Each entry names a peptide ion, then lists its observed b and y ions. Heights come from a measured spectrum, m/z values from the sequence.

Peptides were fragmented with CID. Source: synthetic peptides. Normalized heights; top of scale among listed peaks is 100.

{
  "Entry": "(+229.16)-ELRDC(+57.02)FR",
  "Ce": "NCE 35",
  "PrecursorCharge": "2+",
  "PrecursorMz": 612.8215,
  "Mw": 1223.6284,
  "mz": [482.218,743.425,433.719,359.213,597.245,866.430,628.398,525.766,1050.524,372.216,175.119,472.297,322.187,452.231,903.456,753.346],
  "y": [100,91,36,28,25,21,15,14,13,8,4,4,3,3,2,1],
  "ann": ["y3","b4","y6^2","b1","y4","y6","b3","b6^2","b6","b4^2","y1","b2","y2","b5^2","b5","y5"]
}

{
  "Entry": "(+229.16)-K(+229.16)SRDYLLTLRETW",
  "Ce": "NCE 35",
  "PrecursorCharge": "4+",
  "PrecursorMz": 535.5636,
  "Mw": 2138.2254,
  "mz": [489.265,315.868,645.719,445.611,611.371,805.420,407.917,473.298,479.294,459.756,667.913,370.222,597.830,704.373,554.829,718.437,918.504,591.289,655.343,516.989,569.022,205.097,1194.652,516.298,518.275,277.525,306.145,774.979,337.734,403.214,415.784,776.910],
  "y": [100,41,31,27,21,21,19,18,14,11,11,10,10,10,7,7,7,6,6,5,5,4,4,3,3,2,2,2,1,1,1,1],
  "ann": ["y11^3","b4^3","b12^3","b7^3","b6^2","y6","b6^3","b4^2","b8^3","y7^2","b7^2","b5^3","y9^2","y5","b5^2","b8^2","y7","y4","y10^2","b9^3","b10^3","y1","y9","y8^2","y12^3","b3^3","y2","b9^2","b2^2","y6^2","b3^2","y12^2"]
}

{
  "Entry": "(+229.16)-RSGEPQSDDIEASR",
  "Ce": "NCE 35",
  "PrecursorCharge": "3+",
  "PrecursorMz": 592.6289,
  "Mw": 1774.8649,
  "mz": [601.286,722.349,543.773,575.315,330.187,690.342,892.401,1117.512,333.188,757.868,659.367,657.828,801.384,442.743,559.260,462.231,805.369,486.259,265.666,378.714,530.325,175.119,193.639,237.155,262.151,386.271,473.303,884.479,1020.459],
  "y": [100,79,62,60,49,36,30,29,24,24,21,19,18,17,15,13,13,8,7,7,4,3,2,2,2,2,2,2,2],
  "ann": ["b9^2","b11^2","b8^2","y5","b4^2","y6","y8","y10","y3","b12^2","b4","b10^2","b13^2","b6^2","y10^2","y4","y7","b7^2","b3^2","b5^2","b3","y1","b1^2","b2^2","y2","b1","b2","b6","y9"]
}

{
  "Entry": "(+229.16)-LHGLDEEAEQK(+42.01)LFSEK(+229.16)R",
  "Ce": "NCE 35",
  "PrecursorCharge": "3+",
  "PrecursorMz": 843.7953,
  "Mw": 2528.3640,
  "mz": [1094.568,1025.536,765.446,882.970,1178.709,1178.133,940.484,753.927,895.520,818.449,997.026,343.254,653.888,1008.604,1023.531,748.451,1223.611,761.391,480.313,894.488,532.377,718.409,537.335,650.419,266.692,512.269,547.788,589.858,612.309,1351.669,383.226,661.419,676.338,1306.768,448.264,817.933,999.505,1998.002,374.729,447.748,504.806,891.467,1435.811,1506.848,1521.775,1635.890,1764.933,331.213,934.983,1634.859],
  "y": [100,67,36,36,33,27,21,19,17,16,16,14,14,14,13,12,12,11,10,10,9,8,7,7,6,5,5,5,5,5,4,4,4,4,3,3,3,3,2,2,2,2,2,2,2,2,2,1,1,1],
  "ann": ["b8","y15^2","b5","y12^2","y7","b16^2","y13^2","y10^2","y5","y11^2","y14^2","b1","y8^2","y6","b7","y4","b9","b11^2","b2","b6","y2","y9^2","b3","b4","y2^2","b7^2","b8^2","y7^2","b9^2","b10","b5^2","y3","b10^2","y8","y5^2","b12^2","b15^2","b15","y4^2","b6^2","y6^2","b13^2","y9","y10","b11","y11","y12","y3^2","b14^2","b12"]
}

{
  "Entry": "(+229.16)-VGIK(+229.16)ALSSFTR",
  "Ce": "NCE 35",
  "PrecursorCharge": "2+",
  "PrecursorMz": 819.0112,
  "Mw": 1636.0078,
  "mz": [1308.784,654.896,731.955,781.420,1138.678,710.383,856.602,927.639,1462.903,597.299,681.431,329.239,564.381,1040.723,607.897,386.260,499.344,520.865,464.323,1127.755,510.267,626.385,1251.762,569.843,1361.856,1214.787,276.167,423.235],
  "y": [100,89,63,46,46,39,34,34,34,33,32,30,27,27,25,23,19,18,15,14,13,10,10,9,8,5,3,3],
  "ann": ["y10","y10^2","b10^2","y7","y8","y6","b4","b5","b10","y5","b9^2","b1","b7^2","b6","b8^2","b2","b3","b6^2","b5^2","b7","y4","y9^2","y9","y8^2","b9","b8","y2","y3"]
}

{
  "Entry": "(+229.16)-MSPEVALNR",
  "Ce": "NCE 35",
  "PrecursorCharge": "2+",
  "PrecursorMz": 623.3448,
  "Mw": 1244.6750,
  "mz": [674.338,885.479,798.447,572.352,844.444,448.243,361.211,773.406,1071.571,957.528,473.283,402.246,701.394,289.162,175.119,237.145,351.201,545.295],
  "y": [100,94,83,79,74,53,49,48,48,39,12,6,4,3,2,1,1,1],
  "ann": ["b4","y8","y7","y5","b6","b2","b1","b5","b8","b7","y4","y3","y6","y2","y1","y4^2","y6^2","b3"]
}

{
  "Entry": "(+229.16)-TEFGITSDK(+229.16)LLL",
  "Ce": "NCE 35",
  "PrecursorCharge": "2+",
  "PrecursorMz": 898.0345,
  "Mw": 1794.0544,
  "mz": [1080.541,715.528,832.487,775.945,719.403,1018.635,777.434,460.260,1188.740,1335.808,664.350,607.329,917.587,878.482,1464.851,331.218,830.555,1131.719,965.514,459.297],
  "y": [100,94,79,73,38,37,34,31,25,25,24,17,14,10,8,7,7,7,4,1],
  "ann": ["b8","y4","b11^2","b10^2","b9^2","y7","b5","b2","y9","y10","b4","b3","y6","b6","y11","b1","y5","y8","b7","y6^2"]
}

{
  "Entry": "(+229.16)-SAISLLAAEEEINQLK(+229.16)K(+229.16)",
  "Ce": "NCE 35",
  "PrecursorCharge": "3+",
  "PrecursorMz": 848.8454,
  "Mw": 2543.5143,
  "mz": [1085.640,1022.606,922.548,814.524,701.440,885.561,866.006,601.405,830.488,733.534,1088.719,730.448,376.276,1079.148,956.598,544.863,665.927,1114.667,588.355,388.239,501.323,1343.726,794.969,1214.683,487.842,974.676,979.090,1201.803,1456.810,317.202,1330.846,1459.888,367.270,423.812,1570.853,1588.931,1659.968,1698.911,1811.995,1731.005],
  "y": [100,69,55,50,49,47,45,44,44,41,41,40,34,33,31,29,29,28,26,25,24,22,21,18,17,17,17,13,10,9,8,7,6,6,4,4,4,3,3,1],
  "ann": ["b9","y14^2","y12^2","b6","b5","b7","y11^2","y6^2","y10^2","y2","y5","y8^2","y1","y15^2","b8","y5^2","y7^2","y16^2","b4","b2","b3","b11","y9^2","b10","y4^2","y4","y13^2","y6","b12","b1","y7","y8","y2^2","y3^2","b13","y9","y10","b14","b15","y11"]
}

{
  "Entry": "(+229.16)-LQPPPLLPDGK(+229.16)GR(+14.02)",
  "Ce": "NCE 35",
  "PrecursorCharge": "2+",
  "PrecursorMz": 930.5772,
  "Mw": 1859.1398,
  "mz": [1389.842,660.435,471.313,695.424,1200.719,872.515,343.254,1292.789,646.898,988.639,1195.736,598.372,875.555,568.366,985.599,1517.900,759.454,775.462,808.003,836.514,1098.683,603.414,665.418,1672.020],
  "y": [100,67,62,43,40,22,20,18,14,14,12,6,6,5,5,5,2,2,2,2,2,1,1,1],
  "ann": ["y11","y4","b2","y11^2","b9","y6","b1","y10","y10^2","b7","y9","y9^2","b6","b3","y7","y12","y12^2","y5","b11^2","b12^2","y8","y3","b4","b12"]
}

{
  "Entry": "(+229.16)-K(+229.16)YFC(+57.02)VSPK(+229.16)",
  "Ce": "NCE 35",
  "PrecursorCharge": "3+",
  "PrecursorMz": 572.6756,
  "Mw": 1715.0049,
  "mz": [529.299,622.349,473.328,449.284,560.361,376.276,578.833,483.768,565.299,659.429,819.460,375.749,280.684,294.218,1243.691,966.528,587.428,1129.591,750.491,1156.659,237.168,897.560,670.875,1057.590],
  "y": [100,72,66,39,37,30,21,20,20,19,16,12,8,7,7,6,5,5,4,4,3,3,2,2],
  "ann": ["b4^2","b6^2","y2","b3^2","y3","y1","b5^2","y6^2","y7^2","y4","y5","b2^2","y3^2","b1^2","b6","y6","b1","y7","b2","b5","y2^2","b3","b7^2","b4"]
}

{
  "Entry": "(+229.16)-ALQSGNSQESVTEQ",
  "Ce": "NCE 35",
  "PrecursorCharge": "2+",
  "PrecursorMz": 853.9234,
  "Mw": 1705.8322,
  "mz": [1330.680,1144.580,542.350,1015.537,377.167,800.446,1431.728,887.478,1231.612,629.382,414.291,563.267,1165.497,692.310,686.403,301.207,820.368,907.400,1560.770,1078.465,1293.555,476.235,1406.639],
  "y": [100,36,28,24,22,17,16,11,11,9,8,8,8,7,5,4,4,4,4,3,3,1,1],
  "ann": ["b11","b9","b3","b8","y3","b6","b12","b7","b10","b4","b2","y5","y11","y6","b5","b1","y7","y8","b13","y10","y12","y4","y13"]
}